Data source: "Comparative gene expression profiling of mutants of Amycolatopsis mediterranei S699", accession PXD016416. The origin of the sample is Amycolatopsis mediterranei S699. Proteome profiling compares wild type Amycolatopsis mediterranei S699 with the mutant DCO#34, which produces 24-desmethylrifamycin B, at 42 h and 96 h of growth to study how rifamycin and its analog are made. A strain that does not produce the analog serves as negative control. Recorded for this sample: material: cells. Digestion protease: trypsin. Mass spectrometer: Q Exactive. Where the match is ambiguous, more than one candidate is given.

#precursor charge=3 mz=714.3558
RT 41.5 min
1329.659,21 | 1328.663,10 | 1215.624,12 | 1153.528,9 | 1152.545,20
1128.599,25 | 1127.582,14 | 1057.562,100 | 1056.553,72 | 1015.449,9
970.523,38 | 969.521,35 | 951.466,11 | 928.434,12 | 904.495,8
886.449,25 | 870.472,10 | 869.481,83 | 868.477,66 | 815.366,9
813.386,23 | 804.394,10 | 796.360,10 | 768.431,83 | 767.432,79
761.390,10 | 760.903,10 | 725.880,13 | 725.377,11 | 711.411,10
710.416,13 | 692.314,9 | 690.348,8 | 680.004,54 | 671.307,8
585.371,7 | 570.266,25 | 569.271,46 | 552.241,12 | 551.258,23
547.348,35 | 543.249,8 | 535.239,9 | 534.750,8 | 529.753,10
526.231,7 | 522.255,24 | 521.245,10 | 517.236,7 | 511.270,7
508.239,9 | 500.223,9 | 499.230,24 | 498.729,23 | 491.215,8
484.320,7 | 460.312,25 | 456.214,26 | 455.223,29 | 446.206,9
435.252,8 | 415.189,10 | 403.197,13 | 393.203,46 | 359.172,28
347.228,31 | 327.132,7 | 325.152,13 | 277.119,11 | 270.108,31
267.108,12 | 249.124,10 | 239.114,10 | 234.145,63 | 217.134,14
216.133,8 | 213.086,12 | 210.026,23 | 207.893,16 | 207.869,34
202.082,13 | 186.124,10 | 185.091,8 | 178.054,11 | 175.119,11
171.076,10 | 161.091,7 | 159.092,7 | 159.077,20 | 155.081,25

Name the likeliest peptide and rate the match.
#1 GPDGKNPFNSASTTGYSLISK, 0.99

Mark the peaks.
  234.145 y2+
  347.228 y3+
  460.312 y4+
  547.348 y5+
  710.416 y6+
  767.432 y7+
  868.477 y8+
  969.521 y9+
  1056.553 y10+
  1127.582 y11+
  1328.663 y13+
  155.081 b2+
  270.108 b3+
  327.132 b4+
  455.223 b5+
  569.271 b6+
  813.386 b8+
  543.249 b11++
  216.133 y2-H2O+
  551.258 b6-H2O+
  552.241 b6-NH3+
  325.152 b7-NH3++
  796.360 b8-NH3+
  498.729 b10-H2O++
  359.172 int(NPF)
  446.206 int(PFNS)
  517.236 int(PFNSA)
  499.230 b10-H2O++ isotope
  970.523 y9+ isotope